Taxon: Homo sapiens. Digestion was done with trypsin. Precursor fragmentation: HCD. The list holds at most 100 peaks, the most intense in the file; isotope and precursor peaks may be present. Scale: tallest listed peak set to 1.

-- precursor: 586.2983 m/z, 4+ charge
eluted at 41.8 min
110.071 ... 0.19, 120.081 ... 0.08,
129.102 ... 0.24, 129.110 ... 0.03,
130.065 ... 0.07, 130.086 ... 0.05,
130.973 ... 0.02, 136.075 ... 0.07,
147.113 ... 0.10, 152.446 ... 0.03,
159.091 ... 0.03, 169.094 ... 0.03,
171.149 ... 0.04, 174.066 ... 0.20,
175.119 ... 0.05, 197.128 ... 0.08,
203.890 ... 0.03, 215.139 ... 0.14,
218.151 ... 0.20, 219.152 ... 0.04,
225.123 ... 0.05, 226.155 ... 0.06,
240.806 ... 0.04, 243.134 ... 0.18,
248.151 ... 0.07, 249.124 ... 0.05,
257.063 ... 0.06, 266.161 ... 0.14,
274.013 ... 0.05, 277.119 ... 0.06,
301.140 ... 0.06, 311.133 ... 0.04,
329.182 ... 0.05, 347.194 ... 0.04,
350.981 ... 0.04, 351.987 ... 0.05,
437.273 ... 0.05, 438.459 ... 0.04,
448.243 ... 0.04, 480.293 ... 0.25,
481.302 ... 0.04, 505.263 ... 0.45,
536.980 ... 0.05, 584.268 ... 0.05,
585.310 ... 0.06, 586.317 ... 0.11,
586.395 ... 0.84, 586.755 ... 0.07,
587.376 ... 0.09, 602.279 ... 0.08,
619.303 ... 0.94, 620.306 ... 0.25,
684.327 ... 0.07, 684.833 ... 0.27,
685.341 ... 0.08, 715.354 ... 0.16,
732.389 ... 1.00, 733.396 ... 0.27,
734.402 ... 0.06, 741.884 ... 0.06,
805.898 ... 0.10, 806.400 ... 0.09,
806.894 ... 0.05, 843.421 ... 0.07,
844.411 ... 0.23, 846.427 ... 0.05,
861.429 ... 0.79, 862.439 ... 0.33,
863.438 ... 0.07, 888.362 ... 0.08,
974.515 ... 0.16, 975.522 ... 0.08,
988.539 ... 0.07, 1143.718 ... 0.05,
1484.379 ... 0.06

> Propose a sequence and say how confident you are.
HKTLPKM[+15.9949]SGGWELELNGTEAK, 99%

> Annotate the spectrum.
110.071: imm H
129.102: y1-H2O
130.086: y1-NH3
147.113: y1
159.091: imm W
197.128: internal-TL-H2O
215.139: internal-TL
218.151: y2
219.152: y2 M+1
225.123: internal-EL-H2O
226.155: internal-PK
243.134: internal-EL
248.151: b2-H2O
266.161: b2
329.182: y3-H2O
347.194: y3
448.243: y4
480.293: b4
505.263: y5
602.279: y6-NH3
619.303: y6
620.306: y6 M+1
684.833: b12++
715.354: y7-NH3
732.389: y7
733.396: y7 M+1
734.402: y7 M+2
805.898: b14++
806.400: b14++ M+1
843.421: y8-H2O
844.411: y8-NH3
861.429: y8
862.439: y8 M+1
863.438: y8 M+2
974.515: y9
975.522: y9 M+1

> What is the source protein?
Complement component 1 Q subcomponent-binding protein, mitochondrial (C1QBP, Q07021), residues 99 to 119.

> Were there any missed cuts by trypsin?
It contains 2, located after K2 and K6.

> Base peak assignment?
The peak at m/z 732.389 is the ion y7, which here means the last 7 residues (LNGTEAK), charge 1+.